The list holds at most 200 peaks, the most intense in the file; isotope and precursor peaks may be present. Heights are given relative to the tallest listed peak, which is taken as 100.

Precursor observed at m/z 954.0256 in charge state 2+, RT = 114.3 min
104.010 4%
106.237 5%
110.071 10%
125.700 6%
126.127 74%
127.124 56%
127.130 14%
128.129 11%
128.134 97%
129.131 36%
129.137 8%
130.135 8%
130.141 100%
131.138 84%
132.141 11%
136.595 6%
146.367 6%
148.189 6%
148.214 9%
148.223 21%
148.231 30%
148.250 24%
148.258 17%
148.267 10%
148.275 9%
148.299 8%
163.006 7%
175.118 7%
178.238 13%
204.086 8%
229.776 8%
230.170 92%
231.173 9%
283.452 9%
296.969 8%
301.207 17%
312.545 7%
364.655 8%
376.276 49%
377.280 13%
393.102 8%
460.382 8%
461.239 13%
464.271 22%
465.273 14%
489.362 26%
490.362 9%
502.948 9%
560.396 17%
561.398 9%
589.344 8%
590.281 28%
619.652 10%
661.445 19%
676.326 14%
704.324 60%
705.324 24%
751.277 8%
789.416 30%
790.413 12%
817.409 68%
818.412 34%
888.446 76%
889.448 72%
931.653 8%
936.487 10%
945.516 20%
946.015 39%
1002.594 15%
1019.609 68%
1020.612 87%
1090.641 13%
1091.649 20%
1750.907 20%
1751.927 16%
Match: (+229.16)-AC(+57.02)ENLAPFNTALK(+229.16)
Reliability: 0.99
Runners-up: none
Modifications: a TMT 6/10/11-plex tag on the N-terminus, carbamidomethylation on C2 and a TMT 6/10/11-plex tag on K13 | Molecular formula: C79[13C]8H141N19[15N]2O24S | Calculated monoisotopic mass: 1906.0388 Da | Mass error: -1.1 ppm | Explained intensity: 77% | Bonds covered: 10 of 12 | From protein: Aminoacyl tRNA synthase complex-interacting multifunctional protein 2 (AIMP2, A0ABI7WM67) | Taxon: Felis catus | Measured neutral mass: 1906.037 Da | Residues the ladder does not order: P7-N9
Peak assignments: 126.13 reporter; 127.12 reporter; 127.13 reporter; 128.13 reporter; 128.13 reporter; 129.13 reporter; 129.14 reporter; 130.14 reporter; 130.14 reporter; 131.14 reporter; 132.14 reporter iso1; 230.17 intact tag; 231.17 intact tag iso1; 301.21 b1; 376.28 y1; 377.28 y1 iso1; 461.24 b2; 489.36 y2; 490.36 y2 iso1; 560.40 y3; 561.40 y3 iso1; 590.28 b3; 661.45 y4; 676.33 a4; 704.32 b4; 705.32 b4 iso1; 789.42 a5; 790.41 a5 iso1; 817.41 b5; 818.41 b5 iso1; 888.45 b6; 889.45 b6 iso1; 945.52 precursor-NH3++; 946.02 precursor-NH3++ iso1; 1019.61 y7; 1020.61 y7 iso1; 1090.64 y8

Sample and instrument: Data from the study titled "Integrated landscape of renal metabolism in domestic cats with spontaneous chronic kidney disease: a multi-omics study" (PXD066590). The sample under study is from Felis catus. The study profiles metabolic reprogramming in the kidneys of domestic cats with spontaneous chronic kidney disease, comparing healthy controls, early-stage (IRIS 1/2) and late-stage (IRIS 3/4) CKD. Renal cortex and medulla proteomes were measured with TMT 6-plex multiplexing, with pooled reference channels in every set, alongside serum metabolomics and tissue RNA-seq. The sample: material: kidney cortex. Protease for the digest: trypsin. Acquired on Orbitrap Fusion Lumos.